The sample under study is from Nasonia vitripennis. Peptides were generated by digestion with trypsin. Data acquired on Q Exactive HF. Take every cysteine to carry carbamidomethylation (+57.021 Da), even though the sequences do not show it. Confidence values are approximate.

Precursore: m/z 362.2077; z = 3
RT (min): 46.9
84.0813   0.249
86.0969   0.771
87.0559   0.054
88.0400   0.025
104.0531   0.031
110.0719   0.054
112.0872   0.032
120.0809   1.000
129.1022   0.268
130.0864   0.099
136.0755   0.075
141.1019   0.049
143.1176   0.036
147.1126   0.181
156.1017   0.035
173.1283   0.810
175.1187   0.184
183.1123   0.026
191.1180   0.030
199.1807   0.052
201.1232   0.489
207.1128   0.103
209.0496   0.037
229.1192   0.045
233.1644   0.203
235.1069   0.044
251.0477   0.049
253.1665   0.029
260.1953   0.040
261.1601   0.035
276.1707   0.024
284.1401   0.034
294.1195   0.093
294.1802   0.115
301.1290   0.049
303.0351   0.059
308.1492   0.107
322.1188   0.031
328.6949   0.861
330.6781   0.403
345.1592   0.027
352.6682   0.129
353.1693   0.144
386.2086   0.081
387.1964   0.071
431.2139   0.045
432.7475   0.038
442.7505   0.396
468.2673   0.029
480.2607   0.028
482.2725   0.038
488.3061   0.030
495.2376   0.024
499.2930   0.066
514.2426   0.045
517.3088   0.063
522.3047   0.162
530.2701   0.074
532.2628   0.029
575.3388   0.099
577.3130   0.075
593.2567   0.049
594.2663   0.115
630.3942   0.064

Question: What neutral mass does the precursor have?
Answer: It comes to 1083.601 Da, via (m/z − 1.00728) × 3.

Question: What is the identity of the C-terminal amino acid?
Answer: Arginine, symbol R.

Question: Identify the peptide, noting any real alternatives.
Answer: SLLDIRPDR
Match probability: 0.99
Also possible: none in contention

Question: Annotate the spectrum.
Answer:
86.0969,imm(L/I)
88.0400,imm(D)
112.0872,imm(R-NH3)
173.1283,a(2)
175.1187,y(1)
183.1123,b(2)-H2O
201.1232,b(2)
229.1192,int(LD)
328.6949,y(5)++
386.2086,y(6)++
387.1964,y(3)
442.7505,y(7)++
482.2725,int(DIRP)
499.2930,y(8)++

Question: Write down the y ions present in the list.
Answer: y1, y3, y5, y6, y7 and y8.

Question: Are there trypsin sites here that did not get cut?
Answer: Zero.